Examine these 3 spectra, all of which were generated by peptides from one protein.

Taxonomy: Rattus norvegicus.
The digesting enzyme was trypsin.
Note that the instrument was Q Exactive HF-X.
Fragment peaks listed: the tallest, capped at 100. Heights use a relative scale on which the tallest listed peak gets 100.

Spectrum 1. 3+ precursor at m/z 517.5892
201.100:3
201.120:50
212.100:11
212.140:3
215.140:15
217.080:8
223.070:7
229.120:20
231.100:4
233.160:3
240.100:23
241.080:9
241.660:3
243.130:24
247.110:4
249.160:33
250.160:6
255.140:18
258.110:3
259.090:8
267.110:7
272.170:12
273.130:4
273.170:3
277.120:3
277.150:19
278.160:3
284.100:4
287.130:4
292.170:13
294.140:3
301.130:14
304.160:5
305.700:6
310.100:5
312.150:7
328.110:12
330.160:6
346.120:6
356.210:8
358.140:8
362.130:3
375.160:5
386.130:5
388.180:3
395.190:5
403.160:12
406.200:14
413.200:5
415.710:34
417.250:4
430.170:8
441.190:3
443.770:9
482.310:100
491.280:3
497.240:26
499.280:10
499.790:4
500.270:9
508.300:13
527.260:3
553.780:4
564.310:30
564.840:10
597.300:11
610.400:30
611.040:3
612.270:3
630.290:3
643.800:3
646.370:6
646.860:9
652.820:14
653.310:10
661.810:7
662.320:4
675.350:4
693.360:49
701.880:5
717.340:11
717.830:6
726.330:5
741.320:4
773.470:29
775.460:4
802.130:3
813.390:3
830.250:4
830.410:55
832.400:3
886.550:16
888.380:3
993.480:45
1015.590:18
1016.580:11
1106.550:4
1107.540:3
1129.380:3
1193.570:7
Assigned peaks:
201.12	a2
229.12	b2
287.13	y2-NH3
304.16	y2
328.11	EES-H2O internal
330.16	a3
346.12	EES internal
415.71	y6^2+
417.25	y3
430.17	YHE internal
497.24	y7^2+
527.26	HEFL internal
553.78	y8^2+
564.31	y4
597.30	y9^2+
652.82	y10-H2O^2+
653.31	y10-NH3^2+
661.81	y10^2+
675.35	y5-H2O
693.36	y5
717.34	y11-H2O^2+
717.83	y11-NH3^2+
726.33	y11^2+
813.39	y6-NH3
830.41	y6
993.48	y7
1106.55	y8
1193.57	y9
Match: VEESIYHEFLER [99%]

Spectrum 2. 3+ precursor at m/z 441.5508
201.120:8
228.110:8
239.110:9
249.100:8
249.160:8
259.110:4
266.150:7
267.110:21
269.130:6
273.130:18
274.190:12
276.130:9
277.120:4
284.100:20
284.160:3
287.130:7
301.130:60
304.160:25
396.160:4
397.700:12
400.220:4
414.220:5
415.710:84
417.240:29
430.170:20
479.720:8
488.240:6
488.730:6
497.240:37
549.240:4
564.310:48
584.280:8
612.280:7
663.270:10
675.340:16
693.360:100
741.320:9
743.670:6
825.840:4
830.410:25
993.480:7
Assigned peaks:
287.13	y2-NH3
301.13	YH internal
304.16	y2
400.22	y3-NH3
415.71	y6^2+
417.24	y3
430.17	YHE internal
488.24	y7-H2O^2+
488.73	y7-NH3^2+
497.24	y7^2+
564.31	y4
612.28	b5-H2O
675.34	y5-H2O
693.36	y5
741.32	b6-H2O
830.41	y6
993.48	y7
Match: ESIYHEFLER [99%]

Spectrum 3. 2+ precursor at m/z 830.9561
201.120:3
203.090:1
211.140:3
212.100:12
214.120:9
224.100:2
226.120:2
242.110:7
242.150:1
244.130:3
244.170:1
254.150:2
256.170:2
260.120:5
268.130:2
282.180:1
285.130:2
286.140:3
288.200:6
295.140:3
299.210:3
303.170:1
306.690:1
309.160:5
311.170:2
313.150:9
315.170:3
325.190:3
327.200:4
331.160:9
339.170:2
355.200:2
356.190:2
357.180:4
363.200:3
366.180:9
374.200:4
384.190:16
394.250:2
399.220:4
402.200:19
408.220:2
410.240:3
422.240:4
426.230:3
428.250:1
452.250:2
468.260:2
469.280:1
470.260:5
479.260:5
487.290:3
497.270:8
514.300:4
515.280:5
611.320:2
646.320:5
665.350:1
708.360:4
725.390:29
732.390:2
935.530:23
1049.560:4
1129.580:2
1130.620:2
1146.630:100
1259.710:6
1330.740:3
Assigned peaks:
212.10	PN internal
242.11	b3-H2O
244.13	TAA internal
260.12	b3
282.18	ALP internal
288.20	y2
313.15	b4-H2O
327.20	AAAL internal
331.16	b4
374.20	a5
384.19	b5-H2O
402.20	b5
422.24	LPNP internal
468.26	y8^2+
497.27	b6-H2O
514.30	y4
515.28	b6
611.32	y5-NH3
708.36	b8-H2O
725.39	y6
935.53	y8
1049.56	y9
1129.58	b12-H2O
1146.63	y10
1259.71	y11
1330.74	y12
Match: STAAALPNPIPNPEIR [99%]

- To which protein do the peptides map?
  Aldehyde dehydrogenase X, mitochondrial (Aldh1b1, Q66HF8).

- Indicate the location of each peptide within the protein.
  STAAALPNPIPNPEIR (22-37), VEESIYHEFLER (329-340), ESIYHEFLER (331-340).

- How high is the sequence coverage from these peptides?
  Residues covered: 28; residues in the protein: 519; coverage: 5%.